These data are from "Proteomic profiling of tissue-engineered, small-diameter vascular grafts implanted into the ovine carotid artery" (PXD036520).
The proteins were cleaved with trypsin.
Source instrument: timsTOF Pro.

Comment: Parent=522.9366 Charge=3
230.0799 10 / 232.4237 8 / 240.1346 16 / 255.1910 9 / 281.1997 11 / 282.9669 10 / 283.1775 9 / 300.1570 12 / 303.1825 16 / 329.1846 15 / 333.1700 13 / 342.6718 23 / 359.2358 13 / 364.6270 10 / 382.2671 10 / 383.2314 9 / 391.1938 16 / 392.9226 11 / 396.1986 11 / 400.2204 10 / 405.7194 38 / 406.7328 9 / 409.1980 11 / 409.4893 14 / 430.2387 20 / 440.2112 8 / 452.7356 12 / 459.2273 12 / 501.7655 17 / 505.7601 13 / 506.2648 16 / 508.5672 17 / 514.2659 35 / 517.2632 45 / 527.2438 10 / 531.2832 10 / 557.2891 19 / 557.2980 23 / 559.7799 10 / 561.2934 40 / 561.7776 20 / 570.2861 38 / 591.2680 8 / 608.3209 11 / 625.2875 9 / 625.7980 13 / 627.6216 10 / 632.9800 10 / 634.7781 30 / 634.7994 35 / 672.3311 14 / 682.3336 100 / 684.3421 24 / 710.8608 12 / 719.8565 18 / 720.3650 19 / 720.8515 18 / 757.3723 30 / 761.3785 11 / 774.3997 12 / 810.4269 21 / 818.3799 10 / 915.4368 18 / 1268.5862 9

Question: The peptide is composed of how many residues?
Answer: Number of residues: 13.

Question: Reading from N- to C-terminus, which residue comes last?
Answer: Arginine, i.e. R.

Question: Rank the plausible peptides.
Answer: KAVEEAEKC(cam)YLAR (99%)

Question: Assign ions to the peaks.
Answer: b3-H2O = 281.1997; internal-AVE = 300.1570; internal-AEK = 329.1846; y3 = 359.2358; y6^2 = 405.7194; y8^2 = 505.7601; y8^2 isotope = 506.2648; p-NH3^3 = 517.2632; b5 = 557.2891; y9^2 = 570.2861; y10-H2O^2 = 625.7980; y10^2 = 634.7994; y5 = 682.3336; y11^2 = 684.3421; y12-H2O^2 = 710.8608; y12^2 = 719.8565; b7 = 757.3723; y6 = 810.4269; y10 = 1268.5862

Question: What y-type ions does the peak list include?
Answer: y3, y5, y6, y8, y9, y10, y11 and y12.

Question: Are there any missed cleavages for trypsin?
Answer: 2; cleavage was missed after K1 and K8.